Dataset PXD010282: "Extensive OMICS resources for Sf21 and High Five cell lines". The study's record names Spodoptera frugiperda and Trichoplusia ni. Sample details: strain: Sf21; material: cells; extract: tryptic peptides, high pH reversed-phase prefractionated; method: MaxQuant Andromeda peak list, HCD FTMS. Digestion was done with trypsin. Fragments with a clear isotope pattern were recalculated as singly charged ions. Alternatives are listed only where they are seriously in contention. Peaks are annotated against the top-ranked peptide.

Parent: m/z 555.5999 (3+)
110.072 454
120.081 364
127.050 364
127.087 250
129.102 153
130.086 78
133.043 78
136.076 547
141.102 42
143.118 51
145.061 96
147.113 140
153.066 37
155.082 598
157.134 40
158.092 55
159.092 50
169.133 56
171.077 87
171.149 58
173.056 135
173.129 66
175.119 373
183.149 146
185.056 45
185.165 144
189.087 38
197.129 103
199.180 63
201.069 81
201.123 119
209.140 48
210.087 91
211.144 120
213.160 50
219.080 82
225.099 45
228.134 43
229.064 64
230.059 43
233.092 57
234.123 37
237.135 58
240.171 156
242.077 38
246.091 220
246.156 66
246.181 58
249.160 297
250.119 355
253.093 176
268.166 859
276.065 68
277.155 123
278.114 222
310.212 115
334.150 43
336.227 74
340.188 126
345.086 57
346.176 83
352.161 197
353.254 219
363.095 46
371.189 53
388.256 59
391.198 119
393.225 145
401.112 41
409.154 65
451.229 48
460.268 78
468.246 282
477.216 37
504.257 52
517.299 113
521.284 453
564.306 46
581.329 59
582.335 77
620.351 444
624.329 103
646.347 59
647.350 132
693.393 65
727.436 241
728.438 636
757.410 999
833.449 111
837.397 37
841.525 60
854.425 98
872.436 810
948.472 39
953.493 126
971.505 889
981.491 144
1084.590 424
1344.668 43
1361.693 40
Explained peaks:
- y1, 175.119
- y2, 246.156
- y3, 393.225
- y4, 521.284
- y5, 620.351
- y6, 757.410
- y7, 872.436
- y8, 971.505
- y9, 1084.590
- y10++, 624.329
- y11, 1361.693
- b2, 173.056
- y1-NH3, 158.092
- y4-NH3, 504.257
- y7-H2O, 854.425
- y8-H2O, 953.493
- y11-NH3, 1344.668
- b4-NH3, 401.112
- a2, 145.061
- internal-IV-CO, 185.165
- internal-HV-CO, 209.140
- internal-IV, 213.160
- internal-DH-CO, 225.099
- internal-VQ, 228.134
- internal-HV, 237.135
- internal-MN, 246.091
- internal-YI-CO, 249.160
- internal-NY-CO, 250.119
- internal-DH, 253.093
- internal-YI, 277.155
- internal-NY, 278.114
- internal-VDH, 352.161
- internal-NYI, 391.198
- internal-MNY, 409.154
- internal-VDHV, 451.229
- imm(H), 110.072
- imm(F), 120.081
- imm(Y), 136.076
Leading candidate: GDMNYIVDHVQFAR - 99%
Formula: C73H109N21O22S
Calculated monoisotopic mass: 1663.7777 Da
Explained intensity: 54%
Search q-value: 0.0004
Precursor neutral mass: 1663.778 Da
Stretches of unproven order: G1-D2